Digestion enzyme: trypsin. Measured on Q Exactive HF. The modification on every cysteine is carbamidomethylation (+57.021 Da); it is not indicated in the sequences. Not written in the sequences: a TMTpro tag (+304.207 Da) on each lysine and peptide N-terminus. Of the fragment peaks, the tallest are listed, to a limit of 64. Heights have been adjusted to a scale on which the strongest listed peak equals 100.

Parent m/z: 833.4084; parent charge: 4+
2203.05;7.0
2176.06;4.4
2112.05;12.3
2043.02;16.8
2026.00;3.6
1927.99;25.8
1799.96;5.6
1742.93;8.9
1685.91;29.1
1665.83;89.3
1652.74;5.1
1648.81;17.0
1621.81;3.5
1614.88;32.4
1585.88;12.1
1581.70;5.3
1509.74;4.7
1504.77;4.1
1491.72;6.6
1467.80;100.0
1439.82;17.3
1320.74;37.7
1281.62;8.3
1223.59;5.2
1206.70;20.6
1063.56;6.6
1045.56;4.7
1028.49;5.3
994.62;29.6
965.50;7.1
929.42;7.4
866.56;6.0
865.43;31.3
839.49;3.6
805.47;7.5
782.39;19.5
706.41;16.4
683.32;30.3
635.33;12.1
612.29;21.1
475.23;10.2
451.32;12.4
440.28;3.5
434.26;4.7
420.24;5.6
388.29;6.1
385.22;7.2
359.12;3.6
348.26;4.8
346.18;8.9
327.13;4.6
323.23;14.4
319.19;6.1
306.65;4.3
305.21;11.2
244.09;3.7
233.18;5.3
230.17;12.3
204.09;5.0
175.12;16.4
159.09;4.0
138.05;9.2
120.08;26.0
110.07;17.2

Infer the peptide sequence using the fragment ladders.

The precursor appears at m/z 833.4084 with charge 4+; its neutral mass is 3329.604 Da.

The y ladder begins at 19.018 (water plus a proton) and is read from the C-terminus:
y1 175.12: +156.10 = R
y3 346.18: +171.06 = a mass that would fit G + N
y4 475.23: +129.05 = E
y5 612.29: +137.06 = H
y6 683.32: +71.03 = A
y7 782.39: +99.07 = V
y8 929.42: +147.03 = M(+15.99)
y9 1028.49: +99.07 = V
Step from the last y ion to MH+: 2302.12 = a gap that this step does not resolve

b-ion series, N-terminus onward, starting at 1.007 (a proton):
b1 434.26: +433.25 = E with the terminal +304.21
b2 866.56: +432.30 = K(+304.21)
b3 994.62: +128.06 = Q
b5 1206.70: +212.08 = a mass that would fit D + P
b6 1320.74: +114.04 = N
b7 1467.80: +147.06 = F
b8 1614.88: +147.08 = F
b9 1685.91: +71.03 = A
b10 1742.93: +57.02 = G
b11 1799.96: +57.03 = G

b 1799.96 plus y 1028.49 differs from the neutral mass plus two protons by 503.17 = a gap that this step does not resolve

Together the steps give EKQ<212.08>NFFAGG<503.17>VM(+15.99)VAHE<171.06>R, with each open stretch written as its mass.

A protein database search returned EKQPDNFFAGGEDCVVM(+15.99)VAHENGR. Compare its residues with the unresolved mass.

Gap 212.08 -> PD (212.080)
Gap 503.17 -> EDC(+57.02)V (503.169)
Gap 171.06 -> NG (171.064)
Whole peptide: calculated 3329.605 Da, measured 3329.604.

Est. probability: 99%
Fragment assignments:
* 110.07 = imm H
* 120.08 = imm F
* 175.12 = y1
* 244.09 = int. EN
* 305.21 = whole tag
* 306.65 = y5²⁺
* 327.13 = int. PDN
* 346.18 = y3
* 359.12 = int. GGED
* 434.26 = b1
* 475.23 = y4
* 612.29 = y5
* 683.32 = y6
* 782.39 = y7
* 865.43 = y8-CH4SO
* 866.56 = b2
* 929.42 = y8
* 994.62 = b3
* 1028.49 = y9
* 1063.56 = y10-CH4SO
* 1206.70 = b5
* 1223.59 = y11-CH4SO
* 1320.74 = b6
* 1439.82 = a7
* 1467.80 = b7
* 1581.70 = y15-CH4SO
* 1614.88 = b8
* 1652.74 = y16-CH4SO
* 1685.91 = b9
* 1742.93 = b10
* 1799.96 = b11